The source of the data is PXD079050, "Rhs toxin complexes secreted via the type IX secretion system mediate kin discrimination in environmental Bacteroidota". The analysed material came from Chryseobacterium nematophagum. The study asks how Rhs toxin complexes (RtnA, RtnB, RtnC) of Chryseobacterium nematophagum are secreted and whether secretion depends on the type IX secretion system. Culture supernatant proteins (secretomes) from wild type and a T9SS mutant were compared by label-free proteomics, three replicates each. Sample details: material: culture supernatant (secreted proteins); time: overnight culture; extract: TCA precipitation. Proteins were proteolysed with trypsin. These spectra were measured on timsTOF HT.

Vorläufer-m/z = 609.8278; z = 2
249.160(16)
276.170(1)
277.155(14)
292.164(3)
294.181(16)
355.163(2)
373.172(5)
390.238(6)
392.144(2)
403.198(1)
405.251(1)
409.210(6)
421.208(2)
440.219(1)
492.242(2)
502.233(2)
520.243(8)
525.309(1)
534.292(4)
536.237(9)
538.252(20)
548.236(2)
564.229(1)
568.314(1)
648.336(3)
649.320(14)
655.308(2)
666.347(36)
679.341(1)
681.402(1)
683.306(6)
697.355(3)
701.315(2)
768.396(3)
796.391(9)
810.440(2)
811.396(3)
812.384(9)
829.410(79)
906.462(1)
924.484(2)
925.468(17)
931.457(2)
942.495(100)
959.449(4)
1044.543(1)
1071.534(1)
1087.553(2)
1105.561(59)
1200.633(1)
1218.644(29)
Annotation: 249.16 a2 | 276.17 y2-H2O | 277.16 b2 | 292.16 int YK | 294.18 y2 | 355.16 int KED-H2O | 373.17 int KED | 390.24 b3 | 392.14 int EDF | 403.20 int YKE-H2O | 405.25 int LYK | 409.21 y3 | 421.21 int YKE | 440.22 int YLY | 520.24 y4-H2O | 534.29 int LYKE | 536.24 int YKED | 538.25 y4 | 568.31 int YLYK | 648.34 y5-H2O | 649.32 y5-NH3 | 666.35 y5 | 681.40 b5 | 810.44 b6 | 811.40 y6-H2O | 812.38 y6-NH3 | 829.41 y6 | 924.48 y7-H2O | 925.47 b7 | 942.50 y7 | 1087.55 y8-H2O | 1105.56 y8 | 1218.64 precursor
Peptide matches:
* IYLYKEDFK (99%)
Theoretical neutral mass: 1217.6332 Da; Precursor mass error: +6.4 ppm; Bonds covered: 7 of 8; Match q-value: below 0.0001; Protein match: DUF3276 family protein (D1631_17570, A0A3M7TJG7); Organism: Chryseobacterium nematophagum; Observed mass: 1217.641 Da; Order not fixed by the main ion series: F8-K9